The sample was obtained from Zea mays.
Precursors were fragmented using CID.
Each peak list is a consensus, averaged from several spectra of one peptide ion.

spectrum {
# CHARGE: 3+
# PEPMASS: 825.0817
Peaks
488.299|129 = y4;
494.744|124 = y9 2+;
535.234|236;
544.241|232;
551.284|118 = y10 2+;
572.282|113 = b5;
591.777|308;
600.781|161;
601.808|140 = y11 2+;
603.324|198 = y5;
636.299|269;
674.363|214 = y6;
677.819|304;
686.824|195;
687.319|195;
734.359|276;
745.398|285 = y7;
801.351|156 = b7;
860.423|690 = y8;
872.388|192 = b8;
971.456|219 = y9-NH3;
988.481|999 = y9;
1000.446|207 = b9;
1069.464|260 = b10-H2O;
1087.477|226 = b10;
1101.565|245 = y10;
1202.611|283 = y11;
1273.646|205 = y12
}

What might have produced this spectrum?
ITVEEDNAQSIATIQDAADLIDK
ID confidence: 0.99

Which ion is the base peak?
For m/z 988.481, the assignment is y9: the last 9 residues (QDAADLIDK), charge 1+.

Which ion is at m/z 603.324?
The ion at m/z 603.324 is y5, corresponding to the last 5 residues (DLIDK), charge 1+.